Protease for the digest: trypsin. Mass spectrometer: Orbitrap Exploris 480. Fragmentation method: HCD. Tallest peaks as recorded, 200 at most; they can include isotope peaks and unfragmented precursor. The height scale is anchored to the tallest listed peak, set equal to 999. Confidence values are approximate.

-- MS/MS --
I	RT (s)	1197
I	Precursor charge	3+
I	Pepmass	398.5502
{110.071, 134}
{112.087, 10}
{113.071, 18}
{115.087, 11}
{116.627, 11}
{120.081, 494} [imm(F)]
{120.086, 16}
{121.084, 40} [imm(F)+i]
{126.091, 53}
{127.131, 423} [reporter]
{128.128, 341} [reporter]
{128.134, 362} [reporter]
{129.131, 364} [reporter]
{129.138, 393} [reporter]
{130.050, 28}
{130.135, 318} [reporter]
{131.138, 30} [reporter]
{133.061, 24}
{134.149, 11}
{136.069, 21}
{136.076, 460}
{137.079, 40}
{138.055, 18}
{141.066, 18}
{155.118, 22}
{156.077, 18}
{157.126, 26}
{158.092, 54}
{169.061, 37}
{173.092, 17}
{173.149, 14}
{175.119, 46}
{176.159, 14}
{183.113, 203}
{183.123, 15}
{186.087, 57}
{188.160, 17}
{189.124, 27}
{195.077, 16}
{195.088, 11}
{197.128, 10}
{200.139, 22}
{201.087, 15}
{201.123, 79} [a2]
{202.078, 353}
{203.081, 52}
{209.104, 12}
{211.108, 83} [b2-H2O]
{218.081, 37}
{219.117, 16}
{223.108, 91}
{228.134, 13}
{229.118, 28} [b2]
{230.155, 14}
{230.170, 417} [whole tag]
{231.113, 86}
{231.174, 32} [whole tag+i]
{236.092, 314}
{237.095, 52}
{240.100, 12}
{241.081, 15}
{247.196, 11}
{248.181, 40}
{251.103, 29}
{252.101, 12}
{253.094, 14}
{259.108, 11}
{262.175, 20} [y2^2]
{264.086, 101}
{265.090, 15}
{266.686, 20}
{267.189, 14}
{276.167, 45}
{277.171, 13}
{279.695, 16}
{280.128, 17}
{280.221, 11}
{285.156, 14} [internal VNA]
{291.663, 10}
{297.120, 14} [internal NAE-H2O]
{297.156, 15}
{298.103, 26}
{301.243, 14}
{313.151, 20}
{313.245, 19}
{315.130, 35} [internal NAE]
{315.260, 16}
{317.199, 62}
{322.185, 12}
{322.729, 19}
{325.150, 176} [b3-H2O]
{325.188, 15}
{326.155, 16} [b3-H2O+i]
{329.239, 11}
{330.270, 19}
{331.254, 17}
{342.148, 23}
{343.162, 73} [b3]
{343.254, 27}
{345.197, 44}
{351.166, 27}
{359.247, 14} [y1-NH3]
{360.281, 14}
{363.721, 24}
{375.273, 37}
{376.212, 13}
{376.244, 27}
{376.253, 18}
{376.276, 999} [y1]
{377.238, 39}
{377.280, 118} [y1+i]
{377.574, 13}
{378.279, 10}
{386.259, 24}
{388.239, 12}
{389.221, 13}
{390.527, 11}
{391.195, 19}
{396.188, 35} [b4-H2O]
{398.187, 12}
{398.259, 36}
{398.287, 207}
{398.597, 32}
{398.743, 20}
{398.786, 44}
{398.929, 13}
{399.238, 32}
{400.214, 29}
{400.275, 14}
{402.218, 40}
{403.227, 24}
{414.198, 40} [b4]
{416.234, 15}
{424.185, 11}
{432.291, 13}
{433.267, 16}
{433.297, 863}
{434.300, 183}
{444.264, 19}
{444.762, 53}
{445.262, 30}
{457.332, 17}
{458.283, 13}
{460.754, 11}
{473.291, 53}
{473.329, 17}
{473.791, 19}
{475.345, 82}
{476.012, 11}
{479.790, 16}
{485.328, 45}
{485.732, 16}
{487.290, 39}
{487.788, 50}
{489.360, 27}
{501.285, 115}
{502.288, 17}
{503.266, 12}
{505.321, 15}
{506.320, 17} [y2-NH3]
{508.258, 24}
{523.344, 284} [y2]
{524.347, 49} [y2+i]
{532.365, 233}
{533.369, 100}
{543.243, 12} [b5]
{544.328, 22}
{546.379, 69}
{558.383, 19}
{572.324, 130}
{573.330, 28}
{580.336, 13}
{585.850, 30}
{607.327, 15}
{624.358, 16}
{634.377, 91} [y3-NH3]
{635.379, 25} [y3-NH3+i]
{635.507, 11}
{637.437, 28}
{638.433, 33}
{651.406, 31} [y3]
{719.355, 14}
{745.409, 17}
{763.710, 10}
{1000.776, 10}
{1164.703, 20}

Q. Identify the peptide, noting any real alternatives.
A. EVNAEQFK[TMT6plex]
Confidence: near certain, 99%